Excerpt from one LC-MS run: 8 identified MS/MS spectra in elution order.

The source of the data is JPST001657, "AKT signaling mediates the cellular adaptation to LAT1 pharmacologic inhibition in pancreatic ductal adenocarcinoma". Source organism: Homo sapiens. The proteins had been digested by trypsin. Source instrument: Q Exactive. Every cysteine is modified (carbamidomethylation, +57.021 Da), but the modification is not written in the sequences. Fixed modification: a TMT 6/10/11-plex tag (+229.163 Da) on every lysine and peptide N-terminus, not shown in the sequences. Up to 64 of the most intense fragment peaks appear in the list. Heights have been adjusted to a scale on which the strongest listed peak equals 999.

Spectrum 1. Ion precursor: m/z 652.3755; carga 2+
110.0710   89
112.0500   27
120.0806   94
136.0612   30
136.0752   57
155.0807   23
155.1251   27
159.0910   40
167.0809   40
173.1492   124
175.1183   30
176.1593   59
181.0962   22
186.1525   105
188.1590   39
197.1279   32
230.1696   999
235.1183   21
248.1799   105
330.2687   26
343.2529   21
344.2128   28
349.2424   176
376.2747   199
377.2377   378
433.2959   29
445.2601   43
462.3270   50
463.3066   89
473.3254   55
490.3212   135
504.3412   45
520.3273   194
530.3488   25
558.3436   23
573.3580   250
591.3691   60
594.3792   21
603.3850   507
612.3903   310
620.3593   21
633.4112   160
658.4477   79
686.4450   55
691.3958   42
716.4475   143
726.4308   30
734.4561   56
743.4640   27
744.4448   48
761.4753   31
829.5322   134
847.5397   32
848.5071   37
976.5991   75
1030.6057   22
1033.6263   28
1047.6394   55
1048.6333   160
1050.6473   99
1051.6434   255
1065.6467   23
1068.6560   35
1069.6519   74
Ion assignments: 376.27 [y1 +K], 463.31 [y2 +S], 520.33 [y3 +G], 633.41 [y4 +L], 377.24 [b1 +F], 490.32 [b2 +L], 716.45 [y5-H3PO4], 829.53 [y6-H3PO4], 573.36 [b3-H3PO4], 686.45 [b4-H3PO4], 743.46 [b5-H3PO4], 349.24 [a1], 462.33 [a2], 603.39 [precursor-H3PO4++], 120.08 [F immonium], 230.17 [tag ion]
Plausible peptides:
  FLT(ph)LGSK (confidence 99%)
Modified residues: phosphorylation on T3; Calculated monoisotopic mass: 1302.7354 Da; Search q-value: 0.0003; Stretches of unproven order: none

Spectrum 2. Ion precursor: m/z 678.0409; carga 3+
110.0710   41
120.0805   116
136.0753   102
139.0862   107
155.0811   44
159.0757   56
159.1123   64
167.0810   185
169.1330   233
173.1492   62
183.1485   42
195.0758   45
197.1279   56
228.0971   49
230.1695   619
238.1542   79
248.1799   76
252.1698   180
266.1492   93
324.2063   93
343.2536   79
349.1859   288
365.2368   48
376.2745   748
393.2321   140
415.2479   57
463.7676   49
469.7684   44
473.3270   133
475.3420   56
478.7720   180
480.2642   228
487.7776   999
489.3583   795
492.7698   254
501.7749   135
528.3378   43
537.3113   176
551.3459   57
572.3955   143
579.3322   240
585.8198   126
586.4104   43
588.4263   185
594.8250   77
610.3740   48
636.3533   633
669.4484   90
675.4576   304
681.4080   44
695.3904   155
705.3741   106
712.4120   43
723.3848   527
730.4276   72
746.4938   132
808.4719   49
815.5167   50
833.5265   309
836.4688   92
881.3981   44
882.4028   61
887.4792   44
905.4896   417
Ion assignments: 376.27 [y1 +K], 489.36 [y2 +L], 588.43 [y3 +V], 675.46 [y4 +S], 746.49 [y5 +A], 833.53 [y6 +S], 393.23 [b1 +Y], 480.26 [b2 +S], 579.33 [b3 +V], 636.35 [b4 +G], 723.38 [b5 +S], 836.47 [b6 +L], 815.52 [y6-H2O], 705.37 [b5-H2O], 905.49 [b7-H3PO4], 365.24 [a1], 695.39 [a5], 808.47 [a6], 159.08 [int SA], 169.13 [int PV-CO], 197.13 [int PV], 136.08 [Y immonium], 230.17 [tag ion]
Plausible peptides:
  YSVGSLS(ph)PVSASVLK (confidence 99%)
Modified residues: phosphorylation on S7; Calculated monoisotopic mass: 2031.1059 Da; Stretches of unproven order: S7-V9

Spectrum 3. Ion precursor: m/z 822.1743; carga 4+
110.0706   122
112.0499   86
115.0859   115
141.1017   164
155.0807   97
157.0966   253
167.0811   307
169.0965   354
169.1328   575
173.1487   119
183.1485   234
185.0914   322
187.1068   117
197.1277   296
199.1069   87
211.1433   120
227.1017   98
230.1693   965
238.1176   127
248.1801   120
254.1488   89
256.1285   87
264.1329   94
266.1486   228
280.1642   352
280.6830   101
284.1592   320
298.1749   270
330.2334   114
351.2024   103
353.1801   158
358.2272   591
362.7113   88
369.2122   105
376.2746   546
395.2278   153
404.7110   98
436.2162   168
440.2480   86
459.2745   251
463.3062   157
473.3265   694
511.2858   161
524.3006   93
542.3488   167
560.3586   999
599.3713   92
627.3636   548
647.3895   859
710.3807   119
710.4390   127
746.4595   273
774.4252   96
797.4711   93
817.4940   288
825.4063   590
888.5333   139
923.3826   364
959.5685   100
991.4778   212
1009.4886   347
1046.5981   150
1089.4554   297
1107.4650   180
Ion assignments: 376.27 [y1 +K], 463.31 [y2 +S], 560.36 [y3 +P], 280.68 [y3++], 647.39 [y4 +S], 746.46 [y5 +V], 817.49 [y6 +A], 888.53 [y7 +A], 959.57 [y8 +A], 1046.60 [y9 +S], 358.23 [b1 +Q], 923.38 [b5], 1107.47 [b7 +PS], 542.35 [y3-H2O], 524.30 [b3-H3PO4], 710.38 [b4-H3PO4], 825.41 [b5-H3PO4], 1009.49 [b7-H3PO4], 1089.46 [b7-H2O], 330.23 [a1], 141.10 [int PA-CO], 157.10 [int PS-CO], 167.08 [int PS-H2O], 169.10 [int PA], 169.13 [int PV-CO], 183.15 [int PL-CO], 185.09 [int PS], 187.11 [int VS], 197.13 [int PV], 211.14 [int PL], 238.12 [int APS-H2O], 256.13 [int APS], 266.15 [int PAP], 280.16 [int TVP-H2O], 284.16 [int SPV], 298.17 [int TVP], 353.18 [int PAPS], 369.21 [int TVPA], 395.23 [int PSPL], 440.25 [int PLSAA], 511.29 [int PLSAAA], 230.17 [tag ion]
Plausible peptides:
  QPS(ph)WDPSPVSSTVPAPSPLSAAAVSPSK (confidence 99%)
Modified residues: phosphorylation on S3; Calculated monoisotopic mass: 3284.6736 Da; Stretches of unproven order: P2-D5, P6-S7, P8-L19

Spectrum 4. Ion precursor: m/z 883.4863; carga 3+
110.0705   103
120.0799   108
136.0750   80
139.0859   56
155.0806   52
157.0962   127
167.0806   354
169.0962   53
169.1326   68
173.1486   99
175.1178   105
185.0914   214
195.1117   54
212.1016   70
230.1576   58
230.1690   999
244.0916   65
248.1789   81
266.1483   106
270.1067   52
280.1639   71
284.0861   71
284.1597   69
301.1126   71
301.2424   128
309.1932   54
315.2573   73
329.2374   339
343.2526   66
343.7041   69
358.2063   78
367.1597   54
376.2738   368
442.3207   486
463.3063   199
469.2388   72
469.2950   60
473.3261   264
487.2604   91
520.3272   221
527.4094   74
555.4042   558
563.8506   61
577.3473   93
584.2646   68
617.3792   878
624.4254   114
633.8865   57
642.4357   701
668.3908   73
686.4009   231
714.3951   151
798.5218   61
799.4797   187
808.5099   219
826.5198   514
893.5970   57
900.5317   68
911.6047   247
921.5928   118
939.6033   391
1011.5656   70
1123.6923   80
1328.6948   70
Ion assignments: 376.27 [y1 +K], 463.31 [y2 +S], 520.33 [y3 +G], 617.38 [y4 +P], 309.19 [y4++], 329.24 [b1 +V], 442.32 [b2 +L], 555.40 [b3 +L], 642.44 [b4 +S], 826.52 [b6 +PS], 939.60 [b7 +I], 1123.69 [b9 +PS], 686.40 [y5-H3PO4], 343.70 [y5-H3PO4++], 799.48 [y6-H3PO4], 900.53 [y7-H3PO4], 1328.69 [y11-H3PO4], 624.43 [b4-H2O], 808.51 [b6-H2O], 921.59 [b7-H2O], 301.24 [a1], 527.41 [a3], 798.52 [a6], 911.60 [a7], 155.08 [int PG], 157.10 [int VG], 167.08 [int SP-H2O], 185.09 [int SP], 244.09 [int QD], 266.15 [int PSV-H2O], 284.16 [int PSV], 301.11 [int GQD], 469.24 [int PSVGQ], 584.26 [int PSVGQD], 230.17 [tag ion]
Plausible peptides:
  VLLSPSIPSVGQDQTLS(ph)PGSK (confidence 99%)
Modified residues: phosphorylation on S17; Calculated monoisotopic mass: 2647.4239 Da; Stretches of unproven order: P5-S6, P8-S9, V10-S17

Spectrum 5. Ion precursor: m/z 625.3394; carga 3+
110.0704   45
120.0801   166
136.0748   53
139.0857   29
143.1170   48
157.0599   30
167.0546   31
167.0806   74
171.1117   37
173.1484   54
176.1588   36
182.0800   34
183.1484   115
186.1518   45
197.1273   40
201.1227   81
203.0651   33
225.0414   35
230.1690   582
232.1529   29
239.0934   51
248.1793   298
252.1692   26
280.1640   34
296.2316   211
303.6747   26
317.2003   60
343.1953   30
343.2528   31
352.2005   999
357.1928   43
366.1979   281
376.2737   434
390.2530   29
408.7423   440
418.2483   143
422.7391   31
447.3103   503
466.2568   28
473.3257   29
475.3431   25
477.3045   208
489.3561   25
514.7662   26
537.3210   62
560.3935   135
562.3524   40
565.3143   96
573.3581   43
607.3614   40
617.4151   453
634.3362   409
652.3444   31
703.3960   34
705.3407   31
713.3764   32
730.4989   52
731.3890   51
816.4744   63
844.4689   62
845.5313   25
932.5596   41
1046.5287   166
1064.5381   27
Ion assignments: 376.27 [y1 +K], 447.31 [y2 +A], 560.39 [y3 +L], 617.42 [y4 +G], 730.50 [y5 +I], 845.53 [y6 +D], 932.56 [y7 +S], 317.20 [b1 +S], 418.25 [b2 +T], 565.31 [b3 +F], 634.34 [b4-H3PO4], 731.39 [b5-H3PO4], 844.47 [b6-H3PO4], 1046.53 [b8-H3PO4], 390.25 [a2], 537.32 [a3], 120.08 [F immonium], 230.17 [tag ion]
Plausible peptides:
  STFS(ph)PISDIGLAK (confidence 99%)
Modified residues: phosphorylation on S4; Calculated monoisotopic mass: 1873.0004 Da; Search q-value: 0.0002; Stretches of unproven order: S4-I6

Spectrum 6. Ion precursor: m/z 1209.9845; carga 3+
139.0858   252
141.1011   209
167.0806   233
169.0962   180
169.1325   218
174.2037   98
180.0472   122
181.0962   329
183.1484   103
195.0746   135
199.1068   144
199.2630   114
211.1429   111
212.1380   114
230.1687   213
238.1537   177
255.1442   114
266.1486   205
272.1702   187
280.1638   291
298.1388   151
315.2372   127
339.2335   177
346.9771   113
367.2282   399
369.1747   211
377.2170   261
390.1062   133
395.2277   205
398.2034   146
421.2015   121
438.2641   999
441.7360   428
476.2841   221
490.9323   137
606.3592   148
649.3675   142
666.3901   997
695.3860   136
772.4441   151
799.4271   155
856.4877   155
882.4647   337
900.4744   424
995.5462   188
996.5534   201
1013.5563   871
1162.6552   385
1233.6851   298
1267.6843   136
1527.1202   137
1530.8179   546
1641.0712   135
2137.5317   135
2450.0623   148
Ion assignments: 272.17 [y2 +PR], 666.39 [y6], 1162.66 [y11], 1233.69 [y12 +A], 1530.82 [y15 +PAE], 367.23 [b1 +H], 438.26 [b2 +A], 799.43 [b5 +PTY], 900.47 [b6 +T], 1013.56 [b7 +I], 255.14 [y2-NH3], 649.37 [y6-NH3], 882.46 [b6-H2O], 441.74 [b6-H2O++], 995.55 [b7-H2O], 695.39 [b11-H3PO4++], 339.23 [a1], 141.10 [int AP-CO], 169.10 [int AP], 181.10 [int PT-H2O], 183.15 [int IP-CO], 199.11 [int PT], 211.14 [int IP], 298.14 [int PAE], 369.17 [int PAEA], 395.23 [int PPSL], 398.20 [int PTAQ], 230.17 [tag ion], 996.55 [b7-H2O M+1]
Plausible peptides:
  HAPTYTIPLS(ph)PVLSPTLPAEAPTAQVPPSLPR (confidence 85%)
Modified residues: phosphorylation on S10; Calculated monoisotopic mass: 3626.9316 Da; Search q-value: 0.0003; Stretches of unproven order: P3-Y5, P8-L17, P18-E20, P22-V26, P27-L30, P31-R32

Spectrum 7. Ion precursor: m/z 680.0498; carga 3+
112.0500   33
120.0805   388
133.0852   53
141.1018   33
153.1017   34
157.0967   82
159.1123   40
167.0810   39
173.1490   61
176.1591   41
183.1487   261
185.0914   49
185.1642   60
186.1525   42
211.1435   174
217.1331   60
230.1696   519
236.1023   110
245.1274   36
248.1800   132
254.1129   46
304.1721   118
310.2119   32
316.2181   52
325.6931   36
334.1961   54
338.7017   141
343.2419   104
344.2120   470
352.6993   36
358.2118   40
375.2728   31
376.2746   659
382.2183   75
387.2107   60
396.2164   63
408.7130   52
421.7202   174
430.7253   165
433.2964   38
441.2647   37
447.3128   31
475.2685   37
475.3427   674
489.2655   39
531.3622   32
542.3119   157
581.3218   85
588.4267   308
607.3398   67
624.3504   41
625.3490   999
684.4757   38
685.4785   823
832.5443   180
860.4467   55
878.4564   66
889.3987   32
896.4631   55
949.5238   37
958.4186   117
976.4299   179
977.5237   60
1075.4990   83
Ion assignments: 376.27 [y1 +K], 475.34 [y2 +V], 588.43 [y3 +L], 685.48 [y4 +P], 343.24 [y4++], 832.54 [y5 +F], 344.21 [b1 +N], 441.26 [b2 +P], 542.31 [b3 +T], 625.35 [b4-H3PO4], 889.40 [b6-H2O], 896.46 [b7-H3PO4], 976.43 [b7-H2O], 1075.50 [b8-H2O], 316.22 [a1], 157.10 [int PS-CO], 167.08 [int PS-H2O], 183.15 [int PL-CO], 185.09 [int PS], 211.14 [int PL], 217.13 [int FP-CO], 245.13 [int FP], 310.21 [int PLV], 358.21 [int IFP], 120.08 [F immonium], 230.17 [tag ion]
Plausible peptides:
  NPTT(ph)PSSVIFPLVK (confidence 98%)
Modified residues: phosphorylation on T4; Calculated monoisotopic mass: 2037.1317 Da; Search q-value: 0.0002; Stretches of unproven order: T4-I9

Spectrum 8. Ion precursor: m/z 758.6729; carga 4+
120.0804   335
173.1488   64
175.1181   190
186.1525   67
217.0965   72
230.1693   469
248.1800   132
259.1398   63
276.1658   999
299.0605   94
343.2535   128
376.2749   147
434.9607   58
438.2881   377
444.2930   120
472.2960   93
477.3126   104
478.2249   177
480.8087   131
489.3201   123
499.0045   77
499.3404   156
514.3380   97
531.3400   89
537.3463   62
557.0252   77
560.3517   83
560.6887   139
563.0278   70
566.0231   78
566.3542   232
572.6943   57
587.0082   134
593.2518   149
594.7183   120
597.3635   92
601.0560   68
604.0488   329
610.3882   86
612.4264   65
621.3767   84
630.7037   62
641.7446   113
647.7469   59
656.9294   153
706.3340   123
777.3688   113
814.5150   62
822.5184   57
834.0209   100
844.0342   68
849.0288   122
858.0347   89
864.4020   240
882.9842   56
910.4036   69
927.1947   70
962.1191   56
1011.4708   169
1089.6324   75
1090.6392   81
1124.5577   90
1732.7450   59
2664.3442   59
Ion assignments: 175.12 [y1 +R], 276.17 [y2 +T], 478.22 [y4 +SD], 593.25 [y5 +D], 706.33 [y6 +L], 777.37 [y7 +A], 864.40 [y8 +S], 1011.47 [y9 +F], 1124.56 [y10 +L], 343.25 [b1 +L], 472.30 [b2 +E], 259.14 [y2-NH3], 656.93 [b6-H3PO4++], 849.03 [b10-H3PO4++], 962.12 [b12-H3PO4++], 120.08 [F immonium], 230.17 [tag ion]
Plausible peptides:
  LEGKKS(ph)PLSSILFSALDSDTR (confidence 90%)
  LEGKKSPLSS(ph)ILFSALDSDTR (confidence 10%)
Modified residues: phosphorylation on S6; Calculated monoisotopic mass: 3030.6611 Da; Stretches of unproven order: G3-I11, S18-D19